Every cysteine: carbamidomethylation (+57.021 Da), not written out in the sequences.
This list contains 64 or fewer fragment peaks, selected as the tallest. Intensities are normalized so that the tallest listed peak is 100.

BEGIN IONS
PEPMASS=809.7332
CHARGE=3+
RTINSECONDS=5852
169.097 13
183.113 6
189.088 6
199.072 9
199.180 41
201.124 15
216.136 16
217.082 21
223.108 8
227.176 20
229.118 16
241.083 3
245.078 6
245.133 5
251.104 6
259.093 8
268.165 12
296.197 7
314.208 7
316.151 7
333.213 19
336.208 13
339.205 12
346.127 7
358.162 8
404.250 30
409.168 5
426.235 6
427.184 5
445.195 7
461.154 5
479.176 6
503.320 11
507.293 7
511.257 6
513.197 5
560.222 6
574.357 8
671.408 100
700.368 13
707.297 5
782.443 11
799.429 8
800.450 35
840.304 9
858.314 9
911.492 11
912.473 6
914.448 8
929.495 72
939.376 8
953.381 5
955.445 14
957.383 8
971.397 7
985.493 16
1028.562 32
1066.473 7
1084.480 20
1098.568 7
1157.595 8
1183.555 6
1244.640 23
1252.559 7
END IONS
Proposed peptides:
1. IISYFDTDEVSEVEEPAVASVK - 99%
Formula: C108H167N23O40 | Error: +1.5 ppm | Intensity explained: 83% | Protein's organism: Streptococcus mutans | Measured neutral mass: 2426.178 Da
Fragment assignments:
169.097  internal PA
183.113  internal IS-H2O
189.088  internal DT-CO
199.072  internal DT-H2O
199.180  a2
201.124  internal IS
217.082  internal DT
223.108  internal SY-CO
227.176  b2
229.118  internal EV
241.083  internal EE-H2O
245.078  internal DE
251.104  internal SY
259.093  internal EE
268.165  internal PAV
296.197  b3-H2O
314.208  b3
316.151  internal EVS
333.213  y3
336.208  y7(2+)
339.205  internal PAVA
346.127  internal TDE
358.162  internal EVE
404.250  y4
426.235  internal PAVAS
427.184  internal EEPA
445.195  internal TDEV
461.154  internal DTDE
479.176  internal FDTD
503.320  y5
511.257  internal ISYF
513.197  internal SYFD
574.357  y6
671.408  y7
782.443  y8-H2O
800.450  y8
911.492  y9-H2O
912.473  y9-NH3
929.495  y9
955.445  b8
1028.562  y10
1066.473  b9-H2O
1084.480  b9
1157.595  y11
1183.555  b10
1244.640  y12

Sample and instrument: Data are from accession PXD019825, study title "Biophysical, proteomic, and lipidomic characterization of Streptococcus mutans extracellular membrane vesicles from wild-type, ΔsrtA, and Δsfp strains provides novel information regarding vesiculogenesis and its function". This sample is of Streptococcus mutans serotype C origin. The sample: material: cytoplasmic membrane; medium: Terleckyj defined medium; genotype: srtA deletion. Digestion protease: trypsin. Recorded on Q Exactive HF.